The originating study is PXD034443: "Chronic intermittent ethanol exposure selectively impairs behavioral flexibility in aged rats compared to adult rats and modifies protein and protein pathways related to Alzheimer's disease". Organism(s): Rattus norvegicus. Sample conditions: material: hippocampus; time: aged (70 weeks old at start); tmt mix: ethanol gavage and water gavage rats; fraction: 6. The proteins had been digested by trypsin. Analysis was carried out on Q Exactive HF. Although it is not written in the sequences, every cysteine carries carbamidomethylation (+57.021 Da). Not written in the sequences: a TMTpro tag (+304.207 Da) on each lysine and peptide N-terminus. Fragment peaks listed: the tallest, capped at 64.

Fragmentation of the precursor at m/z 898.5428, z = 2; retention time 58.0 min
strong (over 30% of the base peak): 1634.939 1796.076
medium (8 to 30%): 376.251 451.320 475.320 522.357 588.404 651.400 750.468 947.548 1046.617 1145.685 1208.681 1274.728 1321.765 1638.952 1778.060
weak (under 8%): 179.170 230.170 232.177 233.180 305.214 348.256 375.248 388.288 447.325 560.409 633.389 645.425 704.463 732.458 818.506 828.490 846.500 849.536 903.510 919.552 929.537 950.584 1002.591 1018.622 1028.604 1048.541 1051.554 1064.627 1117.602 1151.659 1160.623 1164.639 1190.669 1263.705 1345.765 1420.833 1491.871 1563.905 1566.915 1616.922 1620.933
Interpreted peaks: 451.320 y1 +K | 522.357 y2 +A | 651.400 y3 +E | 750.468 y4 +V | 849.536 y5 +V | 950.584 y6 +T | 1064.627 y7 +N | 1151.659 y8 +S | 1208.681 y9 +G | 1321.765 y10 +I | 1420.833 y11 +V | 376.251 b1 +A | 475.320 b2 +V | 588.404 b3 +I | 645.425 b4 +G | 732.458 b5 +S | 846.500 b6 +N | 947.548 b7 +T | 1046.617 b8 +V | 1145.685 b9 +V | 1274.728 b10 +E | 1345.765 b11 +A | 633.389 y3-H2O | 1190.669 y9-H2O | 828.490 b6-H2O | 929.537 b7-H2O | 1028.604 b8-H2O | 348.256 a1 | 447.325 a2 | 560.409 a3 | 704.463 a5 | 818.506 a6 | 919.552 a7 | 1018.622 a8 | 1796.076 p | 305.214 intact tag
Likeliest peptide: AVIGSNTVVEAK (0.99)
Modifications: only the fixed ones
Molecular formula: C67[13C]14H140N16[15N]4O24
Precursor mass error: +0.6 ppm
Matched intensity: 77%
Neutral mass: 1795.071 Da
Termini: one end was not made by the enzyme
Residues whose order the peaks leave open: none